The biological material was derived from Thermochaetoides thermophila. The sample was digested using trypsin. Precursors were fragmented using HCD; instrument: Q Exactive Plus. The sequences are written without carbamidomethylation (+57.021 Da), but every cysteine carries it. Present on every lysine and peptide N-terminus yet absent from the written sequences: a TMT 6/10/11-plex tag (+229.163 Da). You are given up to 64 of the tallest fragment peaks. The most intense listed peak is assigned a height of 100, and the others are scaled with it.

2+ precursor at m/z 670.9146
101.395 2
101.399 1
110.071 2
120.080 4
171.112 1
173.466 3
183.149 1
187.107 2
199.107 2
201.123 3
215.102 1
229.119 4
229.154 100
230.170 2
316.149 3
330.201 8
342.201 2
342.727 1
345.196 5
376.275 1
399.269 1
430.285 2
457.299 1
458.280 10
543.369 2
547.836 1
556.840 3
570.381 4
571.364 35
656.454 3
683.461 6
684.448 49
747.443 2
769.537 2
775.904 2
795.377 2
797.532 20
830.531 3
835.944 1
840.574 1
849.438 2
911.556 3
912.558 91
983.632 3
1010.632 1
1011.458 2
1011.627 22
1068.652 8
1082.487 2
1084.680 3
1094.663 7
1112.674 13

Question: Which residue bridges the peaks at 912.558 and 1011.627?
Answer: The peaks are 99.069 apart, matching valine (V) with residue mass 99.068.

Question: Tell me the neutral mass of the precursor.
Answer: 1339.815 Da, which is the difference m/z − 1.00728 multiplied by 2.

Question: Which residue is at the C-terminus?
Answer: It is leucine or isoleucine (L/I).

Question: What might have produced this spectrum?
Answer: DLLLLDVTPL
Estimated confidence: 99%
Could also be: none

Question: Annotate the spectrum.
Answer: 229.15 is y2, 330.20 is y3, 345.20 is b1, 458.28 is b2, 571.36 is b3, 684.45 is b4, 797.53 is b5, 912.56 is b6, 1011.63 is b7, 1112.67 is b8, 1094.66 is b8-18, 430.29 is a2, 543.37 is a3, 656.45 is a4, 769.54 is a5, 983.63 is a7, 1084.68 is a8, 171.11 is int TP-28, 187.11 is int DV-28, 199.11 is int TP, 201.12 is int VT, 215.10 is int DV, 229.12 is int LD, 316.15 is int DVT, 342.20 is int LLD, 230.17 is intact tag

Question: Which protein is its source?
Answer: Iron-sulfur cluster biogenesis chaperone, mitochondrial (CTHT_0033740, G0S5V3, Chaetomium thermophilum), residues 422 to 431.

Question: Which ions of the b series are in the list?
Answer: b1, b2, b3, b4, b5, b6, b7 and b8.